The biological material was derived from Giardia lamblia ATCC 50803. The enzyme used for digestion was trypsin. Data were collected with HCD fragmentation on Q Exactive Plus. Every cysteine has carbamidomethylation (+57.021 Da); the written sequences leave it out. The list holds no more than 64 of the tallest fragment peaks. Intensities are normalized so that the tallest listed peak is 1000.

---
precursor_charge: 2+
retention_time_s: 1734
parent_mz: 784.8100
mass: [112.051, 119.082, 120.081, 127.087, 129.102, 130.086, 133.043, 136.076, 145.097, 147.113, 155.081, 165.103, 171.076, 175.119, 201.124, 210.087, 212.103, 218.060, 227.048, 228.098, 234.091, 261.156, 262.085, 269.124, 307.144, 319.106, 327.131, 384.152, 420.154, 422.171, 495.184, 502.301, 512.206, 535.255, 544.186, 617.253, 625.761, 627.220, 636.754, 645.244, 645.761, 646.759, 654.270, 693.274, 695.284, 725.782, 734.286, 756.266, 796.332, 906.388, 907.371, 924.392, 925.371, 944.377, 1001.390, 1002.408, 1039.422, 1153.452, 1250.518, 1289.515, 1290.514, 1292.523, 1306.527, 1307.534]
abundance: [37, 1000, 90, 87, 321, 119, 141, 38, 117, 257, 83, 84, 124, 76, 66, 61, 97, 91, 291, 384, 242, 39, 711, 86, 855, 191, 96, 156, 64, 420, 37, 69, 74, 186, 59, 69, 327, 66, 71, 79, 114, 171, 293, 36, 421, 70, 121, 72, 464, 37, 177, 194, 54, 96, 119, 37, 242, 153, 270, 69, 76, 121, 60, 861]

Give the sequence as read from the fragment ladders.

Precursor: m/z 784.8100; charge: 2+; neutral mass: 1567.605 Da.

y ions: C-terminus first, starting mass water plus a proton (19.018):
y1 147.113: +128.095 = K
y2 307.144: +160.031 = C(+57.02)
y3 422.171: +115.027 = D
y4 535.255: +113.084 = L/I
y5 695.284: +160.029 = C(+57.02)
y6 796.332: +101.048 = T
y7 924.392: +128.060 = Q
y8 1039.422: +115.030 = D
y9 1153.452: +114.030 = N
y10 1250.518: +97.066 = P
y11 1307.534: +57.016 = G
What is left from the last y ion to MH+: 261.08 = perhaps C(+57.02) + T, or M(+15.99) + N (order unknown)

b series, N-terminal end first, starting from the mass of a proton (1.007):
b2 262.085: +261.078 = perhaps C(+57.02) + T, or M(+15.99) + N (order unknown)
b3 319.106: +57.021 = G

Reading, N- to C-terminus: [261.078]GPNDQTCLDCK (unresolved stretches are given as masses). I and L are not distinguished.

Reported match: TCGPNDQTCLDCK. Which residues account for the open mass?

- TC(cam): calculated 261.078, observed 261.078
Total: 1567.607 Da calculated, 1567.605 Da from the precursor.

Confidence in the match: 0.99
Peak annotations:
GP-CO internal 127.087
y1-H2O 129.102
y1-NH3 130.086
Imm-C(cam) 133.043
y1 147.113
GP internal 155.081
PN internal 212.103
CG internal 218.060
a2 234.091
b2 262.085
GPN internal 269.124
y2 307.144
b3 319.106
PND internal 327.131
GPND internal 384.152
y3 422.171
y4 535.255
y10-NH3^2 617.253
y10^2 625.761
b6-H2O 627.220
y11-NH3^2 645.761
y11^2 654.270
y5 695.284
y12^2 734.286
b7-NH3 756.266
y6 796.332
y7-H2O 906.388
y7-NH3 907.371
y7 924.392
y8 1039.422
y9 1153.452
y10 1250.518
y11-H2O 1289.515
y11-NH3 1290.514
y11 1307.534